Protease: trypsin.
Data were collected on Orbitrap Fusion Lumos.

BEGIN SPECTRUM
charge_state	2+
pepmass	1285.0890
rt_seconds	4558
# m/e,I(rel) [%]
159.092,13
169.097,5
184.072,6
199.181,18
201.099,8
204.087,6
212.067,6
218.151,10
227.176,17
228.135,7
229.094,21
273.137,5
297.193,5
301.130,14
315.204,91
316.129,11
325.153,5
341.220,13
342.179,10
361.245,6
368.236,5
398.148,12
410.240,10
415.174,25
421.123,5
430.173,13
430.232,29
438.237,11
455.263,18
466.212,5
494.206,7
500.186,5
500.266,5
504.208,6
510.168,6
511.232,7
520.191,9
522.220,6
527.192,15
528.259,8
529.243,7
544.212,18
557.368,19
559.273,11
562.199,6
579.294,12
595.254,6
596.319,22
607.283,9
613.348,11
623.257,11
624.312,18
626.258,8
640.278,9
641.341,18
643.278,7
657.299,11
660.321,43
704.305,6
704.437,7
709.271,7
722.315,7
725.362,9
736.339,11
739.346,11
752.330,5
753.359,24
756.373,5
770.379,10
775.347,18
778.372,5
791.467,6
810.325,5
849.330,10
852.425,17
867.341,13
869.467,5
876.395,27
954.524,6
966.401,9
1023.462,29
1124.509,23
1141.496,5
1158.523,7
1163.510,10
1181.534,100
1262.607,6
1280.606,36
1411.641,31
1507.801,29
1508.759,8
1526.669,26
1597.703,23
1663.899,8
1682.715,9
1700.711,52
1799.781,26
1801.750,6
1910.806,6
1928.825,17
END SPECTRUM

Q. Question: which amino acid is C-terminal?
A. K (lysine).

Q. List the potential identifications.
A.
1) LLNNWEVCADMVGTFTDTEDPAK | 99%

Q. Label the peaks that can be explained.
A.
y11: 1181.534
y3: 315.204
y16: 1700.711
y6: 660.321
y12: 1280.606
y13: 1411.641
y4: 430.232
y9: 1023.462
y8: 876.395
y14: 1526.669
y17: 1799.781
NNW internal: 415.174
b6-NH3: 753.359
y10: 1124.509
y15: 1597.703
NN internal: 229.094
y7: 775.347
a2: 199.181
b4: 455.263
b5-NH3: 624.312
b5: 641.341
NNWE internal: 544.212
b7-NH3: 852.425
b2: 227.176
y18: 1928.825
NW internal: 301.130
imm W: 159.092
NWE internal: 430.173
b3: 341.220
y5: 559.273
WE internal: 316.129
b4-NH3: 438.237
a5: 613.348
y11-H2O: 1163.510
b6: 770.379
LNN internal: 342.179
y2: 218.151
y16-H2O: 1682.715
NN-CO internal: 201.099
LNNW internal: 528.259
LN internal: 228.135
NWEV internal: 529.243
b10: 1158.523
y12-H2O: 1262.607
y18-H2O: 1910.806
b10-NH3: 1141.496
y3-H2O: 297.193
PA internal: 169.097
NW-CO internal: 273.137
CADM internal: 421.123

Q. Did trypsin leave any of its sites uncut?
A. None present.

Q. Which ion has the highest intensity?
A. The peak at m/z 1181.534 is y11: the last 11 residues (GTFTDTEDPAK), charge 1+.

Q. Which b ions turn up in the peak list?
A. b2, b3, b4, b5, b6 and b10.